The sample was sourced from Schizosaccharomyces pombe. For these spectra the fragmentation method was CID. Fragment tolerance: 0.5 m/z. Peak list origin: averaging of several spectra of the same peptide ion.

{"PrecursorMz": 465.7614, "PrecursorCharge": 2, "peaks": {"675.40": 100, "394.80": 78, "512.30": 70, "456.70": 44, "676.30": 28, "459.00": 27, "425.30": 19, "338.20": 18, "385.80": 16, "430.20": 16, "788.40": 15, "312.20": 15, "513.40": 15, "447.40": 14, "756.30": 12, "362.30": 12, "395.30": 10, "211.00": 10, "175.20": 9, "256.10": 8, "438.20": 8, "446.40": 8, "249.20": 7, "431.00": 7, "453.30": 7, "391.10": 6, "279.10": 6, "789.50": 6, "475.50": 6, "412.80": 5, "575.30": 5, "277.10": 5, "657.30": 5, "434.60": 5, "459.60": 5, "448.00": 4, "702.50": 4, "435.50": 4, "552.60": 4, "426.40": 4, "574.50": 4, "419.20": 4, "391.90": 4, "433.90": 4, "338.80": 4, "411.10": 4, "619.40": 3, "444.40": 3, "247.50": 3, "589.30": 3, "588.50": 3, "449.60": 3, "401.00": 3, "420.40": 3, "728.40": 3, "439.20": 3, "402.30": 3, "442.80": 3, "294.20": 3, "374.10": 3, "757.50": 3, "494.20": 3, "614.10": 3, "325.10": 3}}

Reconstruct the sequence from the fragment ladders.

Charge 2+ and m/z 465.7614 put the neutral mass of the precursor at 929.508 Da.

Reading the y ions from the C-terminus, with water plus a proton (19.018) as the start:
y1 175.20: +156.18 = R
y2 312.20: +137.00 = H
y3 425.30: +113.10 = L/I
y4 512.30: +87.00 = S
y5 675.40: +163.10 = Y
y6 788.40: +113.00 = L/I
Delta (MH+ - last y): 142.12 = possibly A + A

b ions in order from the N-terminus, measured from a proton (1.007):
b? 256.10: +255.09 = a gap consistent with R + V
b? 419.20: +163.10 = Y
b? 619.40: +200.20 = a gap consistent with A + E, or C + P, or L/I + S, or T + V
b? 756.30: +136.90 = H
How far from the last b ion to MH+ minus water? 156.20 = R

Partial sequence: [142.12]LYSLHR. Read L as L or I.

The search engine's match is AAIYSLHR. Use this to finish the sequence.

142.12 Da is AA, whose residues add up to 142.074.
The whole peptide comes to 929.508 Da, against 929.508 measured.

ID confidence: very strong, 99%
Peak labels:
- y5+, 675.40
- y6++, 394.80
- y4+, 512.30
- precursor-H2O++, 456.70
- y5+ isotope, 676.30
- y3+, 425.30
- y5++, 338.20
- y6-H2O++, 385.80
- y7++, 430.20
- y6+, 788.40
- y2+, 312.20
- y4+ isotope, 513.40
- b7+, 756.30
- y1+, 175.20
- b3+, 256.10
- y6+ isotope, 789.50
- y3+ isotope, 426.40
- b4+, 419.20
- b6+, 619.40
- a7+, 728.40
- y2-H2O+, 294.20